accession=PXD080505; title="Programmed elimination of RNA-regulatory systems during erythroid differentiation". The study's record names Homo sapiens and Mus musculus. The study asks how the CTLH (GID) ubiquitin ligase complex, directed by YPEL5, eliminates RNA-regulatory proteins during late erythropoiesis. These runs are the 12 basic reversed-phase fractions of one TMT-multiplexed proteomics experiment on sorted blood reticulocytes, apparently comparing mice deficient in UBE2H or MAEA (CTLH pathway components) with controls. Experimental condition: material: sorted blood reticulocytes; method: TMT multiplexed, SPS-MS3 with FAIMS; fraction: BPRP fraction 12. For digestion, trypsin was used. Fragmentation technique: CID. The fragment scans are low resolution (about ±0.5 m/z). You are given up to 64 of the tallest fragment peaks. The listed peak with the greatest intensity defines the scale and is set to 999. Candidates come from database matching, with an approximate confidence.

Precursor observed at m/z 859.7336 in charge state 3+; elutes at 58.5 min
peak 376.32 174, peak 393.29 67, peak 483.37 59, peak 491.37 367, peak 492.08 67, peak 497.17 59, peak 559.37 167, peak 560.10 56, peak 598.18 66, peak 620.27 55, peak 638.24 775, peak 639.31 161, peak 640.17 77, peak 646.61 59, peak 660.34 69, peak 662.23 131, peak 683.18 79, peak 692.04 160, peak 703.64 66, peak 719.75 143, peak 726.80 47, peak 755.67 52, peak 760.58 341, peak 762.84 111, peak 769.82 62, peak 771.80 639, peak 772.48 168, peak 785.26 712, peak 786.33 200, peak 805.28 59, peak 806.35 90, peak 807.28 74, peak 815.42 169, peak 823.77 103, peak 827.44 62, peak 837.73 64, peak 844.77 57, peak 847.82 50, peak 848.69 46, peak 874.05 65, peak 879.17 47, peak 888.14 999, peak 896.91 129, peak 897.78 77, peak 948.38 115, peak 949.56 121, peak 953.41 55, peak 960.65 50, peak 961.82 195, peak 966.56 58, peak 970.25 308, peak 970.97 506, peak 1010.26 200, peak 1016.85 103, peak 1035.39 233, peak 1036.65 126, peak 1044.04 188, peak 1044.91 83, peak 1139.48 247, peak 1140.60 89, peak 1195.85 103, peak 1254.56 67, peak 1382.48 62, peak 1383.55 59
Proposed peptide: [TMT6plex]-SEISNSYEDQC[Carbamidomethyl]SYFFDK[TMT6plex]
Match confidence: very high, 99%
Alternatives: none close
Formula: C108[13C]8H167N23[15N]2O39S
Precursor error: +0.3 ppm
Intensity explained: 70%
From protein: Protein DOP1B (Dop1b, Q3UHQ6)
Organism: Mus musculus
Precursor neutral mass: 2576.179 Da
Peak annotations: b13-H2O++ 888.14; y3+ 638.24; y4+ 785.26; b11++ 771.80; y2+ 491.37; b5+ 760.58; b14++ 970.25; b8+ 1139.48; y6+ 1035.39; y4+ isotope 786.33; y14++ or b7+ 1010.26; b15++ 1044.04; y1+ 376.32; b12++ 815.42; b3+ 559.37; y3+ isotope 639.31; b10++ 692.04; y9++ 719.75; y8++ 662.23; b13++ 896.91; y5+ 948.38; b11-H2O++ 762.84; b12-H2O++ 806.35; b8+ isotope 1140.60; b9+ 1254.56; y4++ 393.29; b10+ 1382.48; b10+ isotope 1383.55; y13++ 966.56; y3-H2O+ 620.27